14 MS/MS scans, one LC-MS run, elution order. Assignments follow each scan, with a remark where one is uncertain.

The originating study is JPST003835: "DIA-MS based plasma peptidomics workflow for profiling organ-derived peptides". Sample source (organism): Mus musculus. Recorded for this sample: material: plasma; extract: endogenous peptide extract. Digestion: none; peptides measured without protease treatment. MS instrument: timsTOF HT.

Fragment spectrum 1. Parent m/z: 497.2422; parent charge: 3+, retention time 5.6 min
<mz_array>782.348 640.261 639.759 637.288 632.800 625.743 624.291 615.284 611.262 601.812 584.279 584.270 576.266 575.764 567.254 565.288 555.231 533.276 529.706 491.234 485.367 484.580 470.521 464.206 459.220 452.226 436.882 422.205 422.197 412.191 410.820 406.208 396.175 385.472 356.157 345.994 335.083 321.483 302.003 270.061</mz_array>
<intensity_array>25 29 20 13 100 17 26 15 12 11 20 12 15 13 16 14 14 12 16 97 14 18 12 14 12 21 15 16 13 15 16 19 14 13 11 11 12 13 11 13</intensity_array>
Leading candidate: no reliable match
Precursor neutral mass: 1488.705 Da

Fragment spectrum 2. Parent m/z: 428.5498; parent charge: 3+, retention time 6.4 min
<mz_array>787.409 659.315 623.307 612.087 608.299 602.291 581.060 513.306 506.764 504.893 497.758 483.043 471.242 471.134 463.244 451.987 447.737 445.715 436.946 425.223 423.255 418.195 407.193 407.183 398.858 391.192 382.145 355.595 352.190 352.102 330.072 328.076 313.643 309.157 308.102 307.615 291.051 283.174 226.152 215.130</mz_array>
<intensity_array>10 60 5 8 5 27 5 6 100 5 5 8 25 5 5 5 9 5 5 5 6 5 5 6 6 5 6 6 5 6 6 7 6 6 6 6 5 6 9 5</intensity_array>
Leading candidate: DGVAGPKGPSGERG
Assignment confidence: probable, 90%
Close rivals: nothing close
Elemental formula: C52H86N18O20
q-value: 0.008
Precursor neutral mass: 1282.628 Da
Order taken from the database: D1-V3, G5-P6, P9-G14
Fragment assignments: 506.76 = y11^2+; 659.32 = y7; 602.29 = y6; 471.24 = y10^2+; 787.41 = y8; 497.76 = y11-H2O^2+

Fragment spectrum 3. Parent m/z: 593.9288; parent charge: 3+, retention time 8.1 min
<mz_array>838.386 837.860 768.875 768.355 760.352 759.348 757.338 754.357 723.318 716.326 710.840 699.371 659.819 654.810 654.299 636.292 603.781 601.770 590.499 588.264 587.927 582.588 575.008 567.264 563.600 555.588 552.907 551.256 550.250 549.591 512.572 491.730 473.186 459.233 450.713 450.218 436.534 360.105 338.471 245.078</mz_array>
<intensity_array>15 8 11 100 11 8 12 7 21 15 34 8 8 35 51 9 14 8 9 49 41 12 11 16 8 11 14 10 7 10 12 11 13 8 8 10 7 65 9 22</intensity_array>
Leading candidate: DEDLTSHMKSGESKES
Assignment confidence: confident, 99%
Close rivals: nothing close
Elemental formula: C70H114N20O32S
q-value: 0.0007
Precursor neutral mass: 1778.765 Da
Order taken from the database: S6-H7, M8-K9, G11-E12, S13-E15
Fragment assignments: 768.36 = y14^2+; 360.11 = b3; 654.30 = y12^2+; 588.26 = parent-NH3^3+; 587.93 = parent-H2O^3+; 710.84 = y13^2+; 245.08 = b2; 723.32 = y7; 603.78 = y11^2+; 473.19 = b4; 512.57 = y14^3+; 555.59 = y15^3+; 491.73 = y9^2+; 450.22 = y4; 551.26 = y10-H2O^2+; 636.29 = y6; 759.35 = y14-H2O^2+; 837.86 = b15^2+

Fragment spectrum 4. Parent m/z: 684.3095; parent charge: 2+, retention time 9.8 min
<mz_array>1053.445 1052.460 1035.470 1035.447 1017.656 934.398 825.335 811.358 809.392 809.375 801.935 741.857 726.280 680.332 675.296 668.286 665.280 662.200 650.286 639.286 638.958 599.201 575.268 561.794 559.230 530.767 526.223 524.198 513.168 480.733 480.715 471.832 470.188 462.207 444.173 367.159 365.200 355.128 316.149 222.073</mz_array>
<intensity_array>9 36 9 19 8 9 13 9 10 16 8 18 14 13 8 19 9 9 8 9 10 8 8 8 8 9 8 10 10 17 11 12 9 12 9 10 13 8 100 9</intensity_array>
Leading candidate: QVHVSEEGGEPEA
Assignment confidence: probable, 95%
Close rivals: nothing close
Elemental formula: C56H86N16O24
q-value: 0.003
Precursor neutral mass: 1366.604 Da
Order taken from the database: Q1-H3, V4-E6, E12-A13
Fragment assignments: 316.15 = y3; 1052.46 = b10; 1035.45 = b10-NH3; 809.38 = b7; 365.20 = b3; 680.33 = b6; 462.21 = b9^2+; 675.30 = parent-H2O^2+; 559.23 = y6; 575.27 = b11^2+

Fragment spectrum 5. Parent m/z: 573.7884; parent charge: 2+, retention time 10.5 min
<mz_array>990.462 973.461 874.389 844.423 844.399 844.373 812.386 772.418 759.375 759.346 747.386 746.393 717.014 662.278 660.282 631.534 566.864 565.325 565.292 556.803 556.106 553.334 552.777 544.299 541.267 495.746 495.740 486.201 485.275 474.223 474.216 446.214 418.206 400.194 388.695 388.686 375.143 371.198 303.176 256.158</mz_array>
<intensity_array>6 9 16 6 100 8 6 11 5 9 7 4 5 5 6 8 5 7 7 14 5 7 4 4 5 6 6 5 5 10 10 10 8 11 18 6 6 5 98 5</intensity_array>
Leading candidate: GVVDVCRDQR
Assignment confidence: probable, 95%
Close rivals: nothing close
Elemental formula: C45H79N17O16S
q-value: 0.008
Precursor neutral mass: 1145.562 Da
Order taken from the database: G1-V2, V5-R7, Q9-R10
Fragment assignments: 844.40 = b8; 303.18 = y2; 388.70 = y6^2+; 874.39 = y7-NH3; 400.19 = y3-H2O; 446.21 = y7^2+; 474.22 = internal DVCR; 973.46 = y8-NH3; 759.35 = y6-NH3; 418.21 = y3; 375.14 = internal CRD; 990.46 = y8; 495.75 = y8^2+; 660.28 = y5-NH3; 371.20 = b4

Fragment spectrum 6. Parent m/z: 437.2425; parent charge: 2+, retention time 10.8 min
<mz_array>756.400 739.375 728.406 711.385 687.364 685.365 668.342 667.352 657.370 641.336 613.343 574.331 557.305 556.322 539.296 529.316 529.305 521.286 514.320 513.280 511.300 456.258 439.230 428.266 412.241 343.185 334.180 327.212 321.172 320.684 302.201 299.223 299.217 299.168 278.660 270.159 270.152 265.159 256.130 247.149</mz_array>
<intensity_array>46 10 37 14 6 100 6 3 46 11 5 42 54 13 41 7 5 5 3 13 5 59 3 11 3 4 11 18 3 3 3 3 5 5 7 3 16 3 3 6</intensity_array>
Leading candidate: no reliable match
Precursor neutral mass: 872.470 Da

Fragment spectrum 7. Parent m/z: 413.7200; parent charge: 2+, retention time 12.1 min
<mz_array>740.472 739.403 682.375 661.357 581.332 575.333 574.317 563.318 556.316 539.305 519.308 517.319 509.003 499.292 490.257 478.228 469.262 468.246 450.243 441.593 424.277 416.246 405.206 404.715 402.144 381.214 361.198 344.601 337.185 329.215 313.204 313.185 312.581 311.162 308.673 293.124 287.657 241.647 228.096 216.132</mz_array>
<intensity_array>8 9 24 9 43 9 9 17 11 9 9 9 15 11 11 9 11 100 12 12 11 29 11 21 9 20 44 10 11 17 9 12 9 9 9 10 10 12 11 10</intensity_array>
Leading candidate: SGTSLKYA
Assignment confidence: probable, 95%
Close rivals: nothing close
Elemental formula: C36H59N9O13
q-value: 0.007
Precursor neutral mass: 825.425 Da
Order taken from the database: S4-L5, Y7-A8
Fragment assignments: 361.20 = y7-H2O^2+; 581.33 = y5; 682.38 = y6; 404.72 = parent-H2O^2+; 381.21 = y3; 563.32 = y5-H2O; 405.21 = parent-NH3^2+; 556.32 = b6-H2O; 228.10 = b3-H2O; 574.32 = b6; 739.40 = y7

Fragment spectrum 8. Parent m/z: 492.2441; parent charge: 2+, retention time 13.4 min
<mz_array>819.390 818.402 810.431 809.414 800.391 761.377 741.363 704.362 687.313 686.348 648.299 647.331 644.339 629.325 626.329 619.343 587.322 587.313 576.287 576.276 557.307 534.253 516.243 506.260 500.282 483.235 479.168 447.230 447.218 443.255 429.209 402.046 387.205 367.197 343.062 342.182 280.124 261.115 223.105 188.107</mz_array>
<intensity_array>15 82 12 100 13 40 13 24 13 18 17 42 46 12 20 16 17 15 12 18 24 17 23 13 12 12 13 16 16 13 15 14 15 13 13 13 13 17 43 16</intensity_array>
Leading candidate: SSSKGSLGGGF
Assignment confidence: confident, 98%
Close rivals: nothing close
Elemental formula: C41H66N12O16
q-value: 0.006
Precursor neutral mass: 982.474 Da
Order taken from the database: S3-G5
Fragment assignments: 809.41 = y9; 818.40 = b10; 223.11 = y2; 647.33 = b7; 761.38 = b9; 704.36 = b8; 516.24 = b6-H2O; 686.35 = b8-H2O; 576.28 = y7-H2O; 534.25 = b6; 619.34 = a7; 447.22 = b5; 429.21 = b5-H2O; 280.12 = y3; 800.39 = b10-H2O; 629.33 = b7-H2O; 483.24 = parent-H2O^2+

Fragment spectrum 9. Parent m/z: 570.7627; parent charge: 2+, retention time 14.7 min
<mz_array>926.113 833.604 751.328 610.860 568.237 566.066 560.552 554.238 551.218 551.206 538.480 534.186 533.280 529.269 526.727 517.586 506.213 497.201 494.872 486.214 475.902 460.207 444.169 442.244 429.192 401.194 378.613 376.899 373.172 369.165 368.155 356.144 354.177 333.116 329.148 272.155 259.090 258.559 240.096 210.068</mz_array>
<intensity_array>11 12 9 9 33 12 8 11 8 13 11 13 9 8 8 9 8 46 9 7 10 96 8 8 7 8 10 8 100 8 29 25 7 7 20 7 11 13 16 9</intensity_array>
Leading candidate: [Gln->pyro-Glu]-QQQEAISPQE
Assignment confidence: confident, 98%
Close rivals: nothing close
Elemental formula: C47H73N13O20
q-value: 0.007
Precursor neutral mass: 1139.511 Da
Order taken from the database: Q1-Q2, P8-E10
Fragment assignments: 373.17 = y3; 460.21 = y4; 497.20 = b4; 568.24 = b5; 368.16 = b3; 356.14 = y3-NH3; 329.15 = internal QEA; 240.10 = b2; 551.21 = b5-NH3; 259.09 = y2-NH3; 751.33 = b7-NH3

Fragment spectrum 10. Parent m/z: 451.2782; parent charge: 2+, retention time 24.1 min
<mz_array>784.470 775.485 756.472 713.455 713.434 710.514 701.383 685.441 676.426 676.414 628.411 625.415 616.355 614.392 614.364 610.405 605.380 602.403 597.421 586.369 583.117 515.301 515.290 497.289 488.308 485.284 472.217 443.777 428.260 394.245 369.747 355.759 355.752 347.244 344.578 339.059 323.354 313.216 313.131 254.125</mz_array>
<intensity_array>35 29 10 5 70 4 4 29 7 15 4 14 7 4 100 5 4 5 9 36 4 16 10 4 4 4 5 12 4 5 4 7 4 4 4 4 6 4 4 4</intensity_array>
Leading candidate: RGTLSVVAV
Assignment confidence: probable, 85%
Close rivals: none of these [unlikely, 15%]
Elemental formula: C39H72N12O12
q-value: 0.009
Precursor neutral mass: 900.542 Da
Order taken from the database: R1-L4
Fragment assignments: 614.36 = b6; 713.43 = b7; 586.37 = a6; 784.47 = b8; 685.44 = a7; 515.29 = b5; 756.47 = a8; 497.29 = b5-H2O; 428.26 = b4

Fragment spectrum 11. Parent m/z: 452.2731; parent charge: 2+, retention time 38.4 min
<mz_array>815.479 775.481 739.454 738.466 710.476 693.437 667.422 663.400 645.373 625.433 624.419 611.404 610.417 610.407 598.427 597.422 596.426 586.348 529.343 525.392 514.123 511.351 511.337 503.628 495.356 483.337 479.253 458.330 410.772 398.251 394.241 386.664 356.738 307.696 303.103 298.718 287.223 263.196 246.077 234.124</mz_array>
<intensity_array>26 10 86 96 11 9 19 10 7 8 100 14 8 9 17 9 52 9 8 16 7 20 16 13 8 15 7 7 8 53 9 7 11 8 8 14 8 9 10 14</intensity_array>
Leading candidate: AGLRLLNF
Assignment confidence: likely, 80%
Close rivals: QLRLLNF [unlikely, 10%]
Different peptides fit this precursor.
Precursor neutral mass: 902.532 Da
Fragment assignments for the leading candidate: 624.42 = b6; 738.47 = b7; 398.25 = b4; 596.43 = a6; 815.48 = y7-NH3; 511.34 = b5; 483.34 = a5; 775.48 = y6; 645.37 = y5-NH3

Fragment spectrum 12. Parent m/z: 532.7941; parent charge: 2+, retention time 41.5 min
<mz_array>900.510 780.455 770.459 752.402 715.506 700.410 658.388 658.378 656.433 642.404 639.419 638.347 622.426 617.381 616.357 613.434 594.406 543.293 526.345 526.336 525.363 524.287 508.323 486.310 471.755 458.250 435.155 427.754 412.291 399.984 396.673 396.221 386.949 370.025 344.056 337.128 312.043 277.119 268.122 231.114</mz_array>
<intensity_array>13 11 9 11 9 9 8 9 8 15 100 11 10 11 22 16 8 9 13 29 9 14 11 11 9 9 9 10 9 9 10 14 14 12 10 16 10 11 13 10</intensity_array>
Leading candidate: NGIKLIMEF
Assignment confidence: probable, 90%
Close rivals: nothing close
Elemental formula: C49H81N11O13S
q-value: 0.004
Precursor neutral mass: 1063.574 Da
Order taken from the database: N1-L5, E8-F9
Fragment assignments: 639.42 = b6; 526.34 = b5; 524.29 = parent-NH3^2+; 396.22 = b4-NH3; 277.12 = y2-H2O; 486.31 = internal KLIM; 508.32 = b5-H2O; 412.29 = internal GIKL; 770.46 = b7

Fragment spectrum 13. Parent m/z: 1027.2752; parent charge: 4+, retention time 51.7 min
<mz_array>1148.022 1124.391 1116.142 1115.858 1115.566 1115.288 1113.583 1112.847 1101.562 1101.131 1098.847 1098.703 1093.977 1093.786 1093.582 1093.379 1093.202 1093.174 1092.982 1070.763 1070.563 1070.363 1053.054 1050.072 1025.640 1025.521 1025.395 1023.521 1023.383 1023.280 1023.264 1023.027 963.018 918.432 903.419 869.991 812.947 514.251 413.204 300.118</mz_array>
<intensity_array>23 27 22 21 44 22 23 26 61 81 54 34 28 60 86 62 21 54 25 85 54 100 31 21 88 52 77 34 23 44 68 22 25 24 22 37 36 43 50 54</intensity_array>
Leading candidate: none found
Precursor neutral mass: 4105.072 Da

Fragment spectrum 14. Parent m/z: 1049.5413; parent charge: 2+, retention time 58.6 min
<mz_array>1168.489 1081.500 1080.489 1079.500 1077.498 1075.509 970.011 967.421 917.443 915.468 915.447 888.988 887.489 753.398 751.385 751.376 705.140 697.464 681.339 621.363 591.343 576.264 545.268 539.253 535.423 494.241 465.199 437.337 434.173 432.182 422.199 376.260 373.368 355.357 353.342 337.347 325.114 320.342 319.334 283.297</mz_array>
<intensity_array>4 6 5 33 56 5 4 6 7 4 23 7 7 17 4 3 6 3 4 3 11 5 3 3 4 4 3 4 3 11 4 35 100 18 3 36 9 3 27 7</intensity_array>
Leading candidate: not identified
Precursor neutral mass: 2097.068 Da